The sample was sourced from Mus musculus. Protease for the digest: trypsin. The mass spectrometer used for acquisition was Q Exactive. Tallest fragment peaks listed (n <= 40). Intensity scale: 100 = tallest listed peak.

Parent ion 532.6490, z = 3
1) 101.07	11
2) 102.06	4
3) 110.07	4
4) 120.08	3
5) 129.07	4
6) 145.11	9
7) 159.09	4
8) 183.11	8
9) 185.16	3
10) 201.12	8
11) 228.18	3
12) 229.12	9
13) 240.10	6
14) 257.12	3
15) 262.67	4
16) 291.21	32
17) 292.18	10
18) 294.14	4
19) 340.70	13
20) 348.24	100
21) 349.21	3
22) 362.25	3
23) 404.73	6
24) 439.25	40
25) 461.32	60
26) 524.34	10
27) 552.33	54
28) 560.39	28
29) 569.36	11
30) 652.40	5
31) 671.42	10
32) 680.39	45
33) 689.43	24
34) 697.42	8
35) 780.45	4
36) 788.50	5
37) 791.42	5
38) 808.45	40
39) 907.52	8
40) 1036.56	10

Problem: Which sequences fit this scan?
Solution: [+144.1021]-FFIQQVEVLGK[+144.1021] [99%]

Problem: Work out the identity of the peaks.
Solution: {"Imm-Q": 101.07, "Imm-E": 102.06, "Imm-F": 120.08, "whole tag": 145.11, "int VE-CO": 201.12, "int VE": 229.12, "int QQ": 257.12, "y1": 291.21, "b1": 292.18, "y2": 348.24, "b2": 439.25, "y3": 461.32, "a3": 524.34, "b3": 552.33, "y4": 560.39, "a4": 652.40, "y5-H2O": 671.42, "b4": 680.39, "y5": 689.43, "a5": 780.45, "y6": 788.50, "b5-NH3": 791.42, "b5": 808.45, "b6": 907.52, "b7": 1036.56}